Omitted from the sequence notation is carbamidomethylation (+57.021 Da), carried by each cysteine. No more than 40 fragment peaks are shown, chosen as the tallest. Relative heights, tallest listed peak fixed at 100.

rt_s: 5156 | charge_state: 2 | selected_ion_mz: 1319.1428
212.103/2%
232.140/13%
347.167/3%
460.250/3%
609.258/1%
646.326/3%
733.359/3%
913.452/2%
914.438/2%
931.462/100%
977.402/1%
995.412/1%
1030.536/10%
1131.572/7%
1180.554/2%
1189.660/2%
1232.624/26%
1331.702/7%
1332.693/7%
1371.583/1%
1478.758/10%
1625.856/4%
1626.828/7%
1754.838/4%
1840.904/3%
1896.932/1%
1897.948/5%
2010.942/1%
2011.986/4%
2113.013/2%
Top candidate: ANAGPNTNGSQFFVTTVPTSWLDGR
Assignment confidence: very high
Mods: none | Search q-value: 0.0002 | Organism: Sordaria macrospora | Specificity: one end was not made by the enzyme
Peak annotations: {"212.10": "internal-PN", "232.14": "y2", "347.17": "y3", "460.25": "y4", "609.26": "b7-NH3", "646.33": "y5", "733.36": "y6", "913.45": "y8-H2O", "914.44": "y8-NH3", "931.46": "y8", "995.41": "b11-NH3", "1030.54": "y9", "1131.57": "y10", "1232.62": "y11", "1331.70": "y12", "1478.76": "y13", "1625.86": "y14", "1840.90": "y16", "1897.95": "y17", "2011.99": "y18", "2113.01": "y19"}

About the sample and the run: The sample originates from Sordaria macrospora. Digestion enzyme: trypsin.